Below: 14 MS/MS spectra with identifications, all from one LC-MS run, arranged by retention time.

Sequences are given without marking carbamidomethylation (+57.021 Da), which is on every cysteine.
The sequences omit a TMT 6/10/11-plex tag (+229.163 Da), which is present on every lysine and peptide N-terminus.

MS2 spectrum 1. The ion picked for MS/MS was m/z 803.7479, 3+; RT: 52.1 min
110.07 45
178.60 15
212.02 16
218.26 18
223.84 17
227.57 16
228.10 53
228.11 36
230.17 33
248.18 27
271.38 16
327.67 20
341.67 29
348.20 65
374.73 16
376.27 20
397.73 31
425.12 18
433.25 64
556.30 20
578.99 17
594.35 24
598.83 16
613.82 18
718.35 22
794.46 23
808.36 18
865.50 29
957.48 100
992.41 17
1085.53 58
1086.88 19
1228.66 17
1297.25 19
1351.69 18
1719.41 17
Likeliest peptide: GGLHTVAVM[Oxidation]NVGAPAAGMNAAVR [high]
Ions assigned:
110.07  imm H
230.17  cleaved tag
348.20  b_5++
397.73  b_6++
433.25  b_7++
556.30  b_9++
594.35  b_4+
718.35  y_7+
794.46  b_6+
865.50  b_7+
957.48  y_10+
1085.53  y_12+

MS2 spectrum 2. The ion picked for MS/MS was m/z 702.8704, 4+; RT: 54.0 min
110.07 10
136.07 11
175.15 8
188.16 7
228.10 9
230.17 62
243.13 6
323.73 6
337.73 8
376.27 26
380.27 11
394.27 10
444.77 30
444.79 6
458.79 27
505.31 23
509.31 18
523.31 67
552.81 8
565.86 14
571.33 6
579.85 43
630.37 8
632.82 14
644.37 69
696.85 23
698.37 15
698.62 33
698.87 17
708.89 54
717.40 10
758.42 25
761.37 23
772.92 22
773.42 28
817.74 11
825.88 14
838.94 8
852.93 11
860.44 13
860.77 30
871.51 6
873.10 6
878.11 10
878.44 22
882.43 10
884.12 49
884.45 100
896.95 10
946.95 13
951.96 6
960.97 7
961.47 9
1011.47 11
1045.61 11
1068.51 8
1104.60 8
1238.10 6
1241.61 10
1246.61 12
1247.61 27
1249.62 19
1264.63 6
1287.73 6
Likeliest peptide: SKIEELEEQCSEINREK [very high]
Ions assigned:
230.17  cleaved tag
243.13  internal IE
337.73  b_2++
376.27  y_1+
394.27  b_3++
444.77  y_5++
458.79  b_4++
505.31  y_2+
523.31  b_5++
552.81  y_7++
579.85  b_6++
632.82  y_8++
644.37  b_7++
696.85  y_9++
698.37  precursor-H2O++++
698.62  precursor-NH3++++
698.87  precursor-NH3++++ isotope
708.89  b_8++
758.42  y_4-NH3+
761.37  y_10++
772.92  b_9++
773.42  b_9++ isotope
825.88  y_11++
852.93  b_10++
871.51  y_5-NH3+
882.43  y_12++
946.95  y_13++
951.96  b_12-H2O++
960.97  b_12++
961.47  b_12++ isotope
1011.47  y_14++
1045.61  b_5+
1104.60  y_7+
1247.61  y_8-NH3+
1264.63  y_8+
1287.73  b_7+

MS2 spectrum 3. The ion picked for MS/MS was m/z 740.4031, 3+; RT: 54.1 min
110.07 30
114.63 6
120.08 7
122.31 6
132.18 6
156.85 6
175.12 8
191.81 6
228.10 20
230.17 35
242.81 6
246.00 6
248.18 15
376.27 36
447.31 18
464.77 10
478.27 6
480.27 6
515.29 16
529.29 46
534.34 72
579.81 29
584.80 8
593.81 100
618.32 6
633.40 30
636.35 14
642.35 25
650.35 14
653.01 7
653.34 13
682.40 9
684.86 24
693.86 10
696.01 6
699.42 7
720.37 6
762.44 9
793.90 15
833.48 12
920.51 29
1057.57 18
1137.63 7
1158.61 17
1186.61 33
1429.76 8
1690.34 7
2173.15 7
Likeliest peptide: RLAETQEEISAEVSAK [very high]
Ions assigned:
230.17  cleaved tag
376.27  y_1+
447.31  y_2+
464.77  b_6++
529.29  b_7++
534.34  y_3+
584.80  b_8-H2O++
593.81  b_8++
633.40  y_4+
650.35  b_9++
682.40  b_4-NH3+
684.86  b_10-H2O++
693.86  b_10++
699.42  b_4+
720.37  b_11-H2O++
762.44  y_5+
793.90  b_12++
833.48  y_6+
920.51  y_7+
1057.57  b_7+
1158.61  a_8+
1186.61  b_8+

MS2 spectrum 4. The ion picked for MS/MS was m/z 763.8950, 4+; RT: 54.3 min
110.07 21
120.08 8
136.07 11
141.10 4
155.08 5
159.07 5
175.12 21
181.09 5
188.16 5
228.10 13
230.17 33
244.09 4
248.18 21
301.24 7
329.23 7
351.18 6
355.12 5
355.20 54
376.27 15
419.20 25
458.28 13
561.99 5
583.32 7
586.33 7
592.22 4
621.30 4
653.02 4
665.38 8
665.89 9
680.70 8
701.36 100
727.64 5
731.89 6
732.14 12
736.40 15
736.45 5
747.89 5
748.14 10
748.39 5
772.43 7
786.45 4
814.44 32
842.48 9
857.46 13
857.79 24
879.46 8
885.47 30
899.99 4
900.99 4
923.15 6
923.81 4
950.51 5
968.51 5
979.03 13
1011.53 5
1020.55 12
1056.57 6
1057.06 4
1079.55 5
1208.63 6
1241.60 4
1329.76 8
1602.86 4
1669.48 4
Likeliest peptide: VEQDLAM[Oxidation]GTDAEGEKIKDPM[Oxidation]R [high]
Ions assigned:
175.12  y_1+
230.17  cleaved tag
301.24  a_1+
329.23  b_1+
355.20  y_3-CH4SO+
419.20  y_3+
458.28  b_2+
583.32  y_11+++
586.33  b_3+
701.36  b_4+
747.89  precursor-CH4SO++++
748.14  precursor-CH4SO++++ isotope
748.39  precursor-CH4SO++++ 2nd isotope
786.45  a_5+
814.44  b_5+
885.47  b_6+
968.51  b_7-CH4SO+
1241.60  b_10-CH4SO+

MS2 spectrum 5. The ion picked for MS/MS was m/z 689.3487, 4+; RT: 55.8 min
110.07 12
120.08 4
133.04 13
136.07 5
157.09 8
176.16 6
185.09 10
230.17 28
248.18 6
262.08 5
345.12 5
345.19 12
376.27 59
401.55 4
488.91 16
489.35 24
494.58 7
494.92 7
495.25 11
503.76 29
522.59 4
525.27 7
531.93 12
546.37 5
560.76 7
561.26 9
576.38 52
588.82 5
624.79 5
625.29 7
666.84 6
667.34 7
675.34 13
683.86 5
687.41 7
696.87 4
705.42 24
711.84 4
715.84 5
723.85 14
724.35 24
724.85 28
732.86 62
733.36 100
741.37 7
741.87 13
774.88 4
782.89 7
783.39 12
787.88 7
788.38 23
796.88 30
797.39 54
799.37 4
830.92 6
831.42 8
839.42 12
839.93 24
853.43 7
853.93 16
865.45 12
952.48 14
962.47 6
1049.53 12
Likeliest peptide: DRRYADLTEDQLPSCESLK [very high]
Ions assigned:
133.04  imm C(cam)
136.07  imm Y
157.09  internal PS-CO
185.09  internal PS
230.17  cleaved tag
345.12  internal PSC
345.19  b_1+
376.27  y_1+
488.91  b_10+++
489.35  y_2+
495.25  b_6-NH3++
503.76  b_6++
525.27  y_7++
576.38  y_3+
666.84  b_9-NH3++
667.34  b_9-NH3++ isotope
675.34  b_9++
687.41  y_4-H2O+
705.42  y_4+
723.85  b_10-H2O++
724.35  b_10-NH3++
724.85  b_10-NH3++ isotope
732.86  b_10++
733.36  b_10++ isotope
787.88  b_11-H2O++
788.38  b_11-NH3++
796.88  b_11++
797.39  b_11++ isotope
853.43  b_12++
865.45  y_5+
952.48  y_6+
1049.53  y_7+

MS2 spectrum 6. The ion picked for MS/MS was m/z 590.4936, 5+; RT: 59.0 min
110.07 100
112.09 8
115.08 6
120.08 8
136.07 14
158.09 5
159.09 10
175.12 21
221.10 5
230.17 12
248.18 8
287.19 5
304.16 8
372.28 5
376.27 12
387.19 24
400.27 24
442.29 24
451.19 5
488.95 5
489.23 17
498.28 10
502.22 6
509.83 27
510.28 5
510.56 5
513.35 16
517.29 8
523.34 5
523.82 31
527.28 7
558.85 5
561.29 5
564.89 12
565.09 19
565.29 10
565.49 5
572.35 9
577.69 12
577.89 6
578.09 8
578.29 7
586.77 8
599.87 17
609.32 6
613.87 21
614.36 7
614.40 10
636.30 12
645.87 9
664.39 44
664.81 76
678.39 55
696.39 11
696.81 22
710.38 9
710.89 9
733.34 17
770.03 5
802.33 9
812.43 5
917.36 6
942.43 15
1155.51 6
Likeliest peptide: GLLTIRYPM[Oxidation]EHGVVRDWNDM[Oxidation]ER [very high]
Ions assigned:
110.07  imm H
112.09  imm R-NH3
136.07  imm Y
158.09  y_1-NH3+
159.09  imm W
175.12  y_1+
230.17  cleaved tag
287.19  b_1+
304.16  y_2+
372.28  a_2+
387.19  y_3-CH4SO+
400.27  b_2+
442.29  b_6++
451.19  y_3+
502.22  y_4-CH4SO+
510.56  y_12+++
513.35  b_3+
523.82  b_7++
572.35  b_8++
577.69  precursor-CH4SO^5
577.89  precursor-CH4SO^5 isotope
578.09  precursor-CH4SO^5 2nd isotope
578.29  precursor-CH4SO^5 3rd isotope
614.40  b_4+
645.87  b_9++
664.81  y_11-CH4SO++
696.81  y_11++
710.38  b_10++
710.89  b_10++ isotope
802.33  y_6-CH4SO+
917.36  y_7-CH4SO+

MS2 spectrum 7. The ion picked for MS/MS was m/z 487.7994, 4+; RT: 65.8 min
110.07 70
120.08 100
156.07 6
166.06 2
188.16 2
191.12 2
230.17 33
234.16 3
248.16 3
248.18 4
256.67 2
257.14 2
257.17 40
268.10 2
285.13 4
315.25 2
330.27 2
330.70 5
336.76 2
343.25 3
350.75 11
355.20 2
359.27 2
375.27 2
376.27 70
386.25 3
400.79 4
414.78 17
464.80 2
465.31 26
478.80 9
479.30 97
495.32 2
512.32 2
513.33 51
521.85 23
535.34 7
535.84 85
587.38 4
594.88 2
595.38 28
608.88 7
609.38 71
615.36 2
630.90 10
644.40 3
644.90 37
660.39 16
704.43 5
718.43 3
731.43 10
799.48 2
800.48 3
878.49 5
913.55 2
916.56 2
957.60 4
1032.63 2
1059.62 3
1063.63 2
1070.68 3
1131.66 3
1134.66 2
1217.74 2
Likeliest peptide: LKQELFAFHK [very high]
Ions assigned:
110.07  imm H
120.08  imm F
230.17  cleaved tag
257.14  internal FH-CO
257.17  y_2++
285.13  internal FH
315.25  a_1+
330.70  y_3++
343.25  b_1+
350.75  b_2++
376.27  y_1+
414.78  b_3++
479.30  b_4++
495.32  y_2-H2O+
513.33  y_2+
535.84  b_5++
609.38  b_6++
615.36  internal KQE
644.90  b_7++
660.39  y_3+
718.43  b_8++
731.43  y_4+
878.49  y_5+
957.60  b_4+
1070.68  b_5+
1217.74  b_6+

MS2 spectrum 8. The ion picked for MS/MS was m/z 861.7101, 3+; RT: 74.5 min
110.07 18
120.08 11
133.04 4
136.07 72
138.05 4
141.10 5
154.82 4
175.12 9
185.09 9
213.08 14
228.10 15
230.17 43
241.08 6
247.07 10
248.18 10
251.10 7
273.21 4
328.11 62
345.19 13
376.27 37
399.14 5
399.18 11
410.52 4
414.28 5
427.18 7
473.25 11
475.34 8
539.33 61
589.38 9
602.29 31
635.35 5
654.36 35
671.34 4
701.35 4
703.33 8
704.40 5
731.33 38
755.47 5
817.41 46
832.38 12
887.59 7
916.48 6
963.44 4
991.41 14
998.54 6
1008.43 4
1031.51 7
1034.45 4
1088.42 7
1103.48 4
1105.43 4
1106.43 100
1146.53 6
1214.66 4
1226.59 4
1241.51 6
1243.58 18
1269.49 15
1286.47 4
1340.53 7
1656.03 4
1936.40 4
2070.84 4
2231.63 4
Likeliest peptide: DQEEEMDYAPDDVYDYK [very high]
Ions assigned:
136.07  imm Y
185.09  internal PD-CO
213.08  internal PD
230.17  cleaved tag
247.07  internal MD
328.11  internal PDD
345.19  b_1+
376.27  y_1+
399.14  internal APDD
427.18  internal PDDV
473.25  b_2+
539.33  y_2+
602.29  b_3+
654.36  y_3+
703.33  a_4+
731.33  b_4+
817.41  y_4+
916.48  y_5+
991.41  b_6+
1031.51  y_6+
1088.42  b_7-H2O+
1106.43  b_7+
1146.53  y_7+
1241.51  a_8+
1243.58  y_8+
1269.49  b_8+
1340.53  b_9+

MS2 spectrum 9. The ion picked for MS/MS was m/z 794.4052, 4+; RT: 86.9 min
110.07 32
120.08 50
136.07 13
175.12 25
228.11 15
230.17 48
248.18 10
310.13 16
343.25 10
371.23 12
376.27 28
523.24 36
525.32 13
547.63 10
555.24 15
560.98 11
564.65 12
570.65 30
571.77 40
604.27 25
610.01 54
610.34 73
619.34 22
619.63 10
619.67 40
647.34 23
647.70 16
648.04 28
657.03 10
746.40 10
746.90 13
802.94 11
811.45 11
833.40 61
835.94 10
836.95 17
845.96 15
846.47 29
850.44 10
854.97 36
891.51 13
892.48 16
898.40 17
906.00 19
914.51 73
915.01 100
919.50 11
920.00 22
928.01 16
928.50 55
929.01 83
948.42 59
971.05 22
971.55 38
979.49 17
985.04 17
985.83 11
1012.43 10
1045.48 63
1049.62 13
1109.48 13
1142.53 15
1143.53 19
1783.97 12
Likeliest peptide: LSKFDSERSISFIPPDGEFELM[Oxidation]R [high]
Ions assigned:
120.08  imm F
175.12  y_1+
230.17  cleaved tag
310.13  internal PPD
343.25  b_1+
371.23  y_3-CH4SO+
523.24  y_9-CH4SO++
525.32  b_5++
555.24  y_9++
619.34  b_12+++
619.67  b_12+++ isotope
647.34  y_5-CH4SO+
657.03  b_13+++
746.40  b_9-NH3++
746.90  b_9-NH3++ isotope
802.94  b_10-NH3++
811.45  b_10++
833.40  y_7-CH4SO+
845.96  b_11-H2O++
846.47  b_11-NH3++
854.97  b_11++
919.50  b_12-H2O++
920.00  b_12-H2O++ isotope
928.50  b_12++
929.01  b_12++ isotope
948.42  y_8-CH4SO+
985.04  b_13++
1012.43  y_8+
1045.48  y_9-CH4SO+
1049.62  b_5+
1109.48  y_9+
1142.53  y_10-CH4SO+
1143.53  y_10-CH4SO+ isotope

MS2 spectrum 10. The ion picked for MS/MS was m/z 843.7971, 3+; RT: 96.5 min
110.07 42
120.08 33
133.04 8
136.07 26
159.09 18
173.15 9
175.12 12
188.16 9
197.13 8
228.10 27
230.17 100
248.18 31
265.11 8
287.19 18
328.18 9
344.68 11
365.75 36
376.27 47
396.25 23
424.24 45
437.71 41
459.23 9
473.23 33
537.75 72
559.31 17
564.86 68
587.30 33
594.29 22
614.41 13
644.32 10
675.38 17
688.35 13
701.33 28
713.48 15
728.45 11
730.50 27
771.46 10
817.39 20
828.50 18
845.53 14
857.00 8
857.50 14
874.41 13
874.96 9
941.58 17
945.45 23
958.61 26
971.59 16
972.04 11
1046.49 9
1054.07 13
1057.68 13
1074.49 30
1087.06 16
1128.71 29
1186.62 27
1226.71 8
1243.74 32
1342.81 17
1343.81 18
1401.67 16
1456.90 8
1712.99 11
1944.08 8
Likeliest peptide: GHYTEGAELVDAVLDVVRK [very high]
Ions assigned:
110.07  imm H
136.07  imm Y
230.17  cleaved tag
265.11  internal YT
287.19  b_1+
328.18  internal LVD
344.68  b_4++
365.75  y_4++
376.27  y_1+
396.25  a_2+
424.24  b_2+
437.71  b_6++
473.23  b_7++
537.75  b_8++
559.31  a_3+
564.86  y_8++
587.30  b_3+
594.29  b_9++
614.41  y_3-NH3+
688.35  b_4+
701.33  b_11++
713.48  y_4-NH3+
728.45  y_11++
730.50  y_4+
817.39  b_5+
845.53  y_5+
857.00  y_14++
857.50  y_14++ isotope
874.41  b_6+
941.58  y_6-NH3+
945.45  b_7+
958.61  y_6+
972.04  y_16++
1046.49  a_8+
1057.68  y_7+
1074.49  b_8+
1128.71  y_8+
1226.71  y_9-NH3+
1243.74  y_9+
1342.81  y_10+
1343.81  y_10+ isotope
1401.67  b_11+
1712.99  y_14+

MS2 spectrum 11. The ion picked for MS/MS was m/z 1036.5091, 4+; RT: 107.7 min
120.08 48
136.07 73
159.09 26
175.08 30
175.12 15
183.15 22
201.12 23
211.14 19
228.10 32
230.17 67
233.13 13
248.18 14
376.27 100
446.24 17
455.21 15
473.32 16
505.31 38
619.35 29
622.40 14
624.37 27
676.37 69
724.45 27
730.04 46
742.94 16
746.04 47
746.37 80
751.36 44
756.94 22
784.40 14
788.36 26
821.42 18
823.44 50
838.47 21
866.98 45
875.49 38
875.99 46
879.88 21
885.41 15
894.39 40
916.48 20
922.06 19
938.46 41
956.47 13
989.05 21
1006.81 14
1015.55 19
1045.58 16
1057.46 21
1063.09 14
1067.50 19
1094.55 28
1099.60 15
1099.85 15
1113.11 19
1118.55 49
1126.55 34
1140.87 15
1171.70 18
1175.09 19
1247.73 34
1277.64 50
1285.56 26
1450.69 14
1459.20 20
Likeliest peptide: LDRFKEPPAYGPM[Oxidation]CDILWSDPLEDFGNEK [high]
Ions assigned:
120.08  imm F
136.07  imm Y
159.09  imm W
230.17  cleaved tag
376.27  y_1+
455.21  internal DPLE
505.31  y_2+
619.35  y_3+
624.37  b_6++
676.37  y_4+
751.36  b_15+++
756.94  b_9++
823.44  y_5+
838.47  b_10++
866.98  b_11++
938.46  y_6+
1067.50  y_7+
1126.55  b_15++
1247.73  b_6+
1277.64  y_9+

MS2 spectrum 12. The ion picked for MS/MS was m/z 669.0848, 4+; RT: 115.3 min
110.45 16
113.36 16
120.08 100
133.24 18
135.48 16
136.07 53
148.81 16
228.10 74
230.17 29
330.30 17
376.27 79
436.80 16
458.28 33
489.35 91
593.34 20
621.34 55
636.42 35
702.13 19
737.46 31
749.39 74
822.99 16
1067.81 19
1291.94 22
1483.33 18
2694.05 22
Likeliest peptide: DLYQM[Oxidation]SDSQLYEAFTFLK [high]
Ions assigned:
120.08  imm F
136.07  imm Y
230.17  cleaved tag
376.27  y_1+
458.28  b_2+
489.35  y_2+
593.34  a_3+
621.34  b_3+
636.42  y_3+
737.46  y_4+
749.39  b_4+

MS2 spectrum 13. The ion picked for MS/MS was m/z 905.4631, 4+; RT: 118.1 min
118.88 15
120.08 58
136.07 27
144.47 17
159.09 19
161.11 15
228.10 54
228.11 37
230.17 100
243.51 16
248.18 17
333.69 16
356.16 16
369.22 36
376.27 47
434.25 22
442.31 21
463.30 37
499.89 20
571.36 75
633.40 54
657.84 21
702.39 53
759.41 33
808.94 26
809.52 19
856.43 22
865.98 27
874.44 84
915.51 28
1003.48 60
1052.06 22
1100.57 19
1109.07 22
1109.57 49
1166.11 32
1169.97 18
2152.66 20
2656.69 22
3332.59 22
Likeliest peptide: IVEMGDENATLDGTDVLFTGREFFVGLSK [high]
Ions assigned:
120.08  imm F
230.17  cleaved tag
376.27  y_1+
442.31  b_2+
463.30  y_2+
571.36  b_3+
633.40  y_4+
702.39  b_4+
759.41  b_5+
808.94  y_12++
856.43  b_6-H2O+
874.44  b_6+
1003.48  b_7+
1100.57  y_18-NH3++
1109.07  y_18++
1109.57  y_18++ isotope

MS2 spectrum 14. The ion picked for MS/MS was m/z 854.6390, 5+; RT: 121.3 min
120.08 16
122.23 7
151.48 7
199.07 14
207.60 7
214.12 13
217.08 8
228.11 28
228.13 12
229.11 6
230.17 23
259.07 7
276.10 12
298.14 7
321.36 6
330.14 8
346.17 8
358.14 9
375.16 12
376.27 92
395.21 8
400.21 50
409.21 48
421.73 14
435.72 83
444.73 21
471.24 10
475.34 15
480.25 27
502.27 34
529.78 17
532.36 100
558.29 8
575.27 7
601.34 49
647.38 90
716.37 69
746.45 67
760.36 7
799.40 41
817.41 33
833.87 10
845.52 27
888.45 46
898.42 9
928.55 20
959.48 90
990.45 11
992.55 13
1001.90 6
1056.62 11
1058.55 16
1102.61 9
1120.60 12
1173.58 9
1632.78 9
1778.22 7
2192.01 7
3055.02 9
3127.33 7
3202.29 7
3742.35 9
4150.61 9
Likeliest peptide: GTGGVDTAAVGGVFDVSNADRLGFSEVELVQM[Oxidation]VVDGVK [high]
Ions assigned:
120.08  imm F
199.07  internal DT-H2O
214.12  internal GGV
217.08  internal DT
228.13  internal VQ
229.11  internal EV
230.17  cleaved tag
276.10  internal QM[Oxidation]
346.17  internal M[Oxidation]VV
375.16  internal VQM[Oxidation]
376.27  y_1+
475.34  y_2+
502.27  b_4+
532.36  y_3+
601.34  b_5+
647.38  y_4+
716.37  b_6+
746.45  y_5+
799.40  b_7-H2O+
817.41  b_7+
845.52  y_6+
888.45  b_8+
928.55  y_7-CH4SO+
959.48  b_9+
992.55  y_7+
1058.55  b_10+
1120.60  y_8+
1173.58  b_23++

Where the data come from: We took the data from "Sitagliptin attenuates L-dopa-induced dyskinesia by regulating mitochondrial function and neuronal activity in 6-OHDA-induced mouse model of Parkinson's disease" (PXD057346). The sample was prepared from Mus musculus. Experimental condition: run type: fraction series; material: striatum; mixed conditions: vehicle + L-dopa and sitagliptin + L-dopa; fraction: fraction 09. The enzyme used for digestion was trypsin. The mass spectrometer used was Orbitrap Exploris 240, with HCD as the fragmentation method.